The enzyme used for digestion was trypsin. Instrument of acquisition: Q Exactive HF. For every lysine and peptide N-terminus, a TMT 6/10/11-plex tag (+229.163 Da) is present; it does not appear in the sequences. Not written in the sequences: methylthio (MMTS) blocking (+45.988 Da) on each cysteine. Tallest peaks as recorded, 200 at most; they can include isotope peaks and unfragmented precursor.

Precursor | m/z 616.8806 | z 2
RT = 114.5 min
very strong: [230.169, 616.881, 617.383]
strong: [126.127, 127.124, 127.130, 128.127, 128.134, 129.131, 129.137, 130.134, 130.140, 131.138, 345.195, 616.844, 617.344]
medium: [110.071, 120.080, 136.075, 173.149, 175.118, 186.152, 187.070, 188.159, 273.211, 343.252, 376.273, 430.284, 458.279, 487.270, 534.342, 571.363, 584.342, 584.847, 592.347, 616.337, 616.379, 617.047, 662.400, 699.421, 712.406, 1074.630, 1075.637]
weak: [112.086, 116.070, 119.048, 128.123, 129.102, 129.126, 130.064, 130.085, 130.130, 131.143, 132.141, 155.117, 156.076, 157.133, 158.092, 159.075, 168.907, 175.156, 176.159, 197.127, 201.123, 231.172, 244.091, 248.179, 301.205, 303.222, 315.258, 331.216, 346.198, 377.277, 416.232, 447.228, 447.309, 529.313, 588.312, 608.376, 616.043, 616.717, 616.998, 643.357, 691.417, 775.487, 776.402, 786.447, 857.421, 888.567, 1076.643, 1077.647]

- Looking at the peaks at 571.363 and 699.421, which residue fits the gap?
  The match is glutamine (Q): gap 128.058, residue mass 128.059.

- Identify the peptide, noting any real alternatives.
  DLLQSAK (very high, 99%)

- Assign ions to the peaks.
  precursor^2+	616.881
tag ion	230.169
reporter	126.127
reporter	130.140
reporter	128.134
reporter	131.138
reporter	127.130
reporter	130.134
reporter	128.127
reporter	129.137
reporter	127.124
reporter	129.131
b1	345.195
y1	376.273
b2	458.279
b3	571.363
a2	430.284
b4	699.421
y3	534.342
y4	662.400
tag ion iso1	231.172
y5	775.487
y6	888.567
reporter	130.130
y2	447.309
reporter	128.123
b5	786.447
reporter	131.143
reporter	129.126
y1 iso1	377.277
b1 iso1	346.198
reporter iso1	132.141

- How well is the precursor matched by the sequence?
  Error -6.1 ppm vs. calculated m/z 616.8844.

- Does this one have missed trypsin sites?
  None.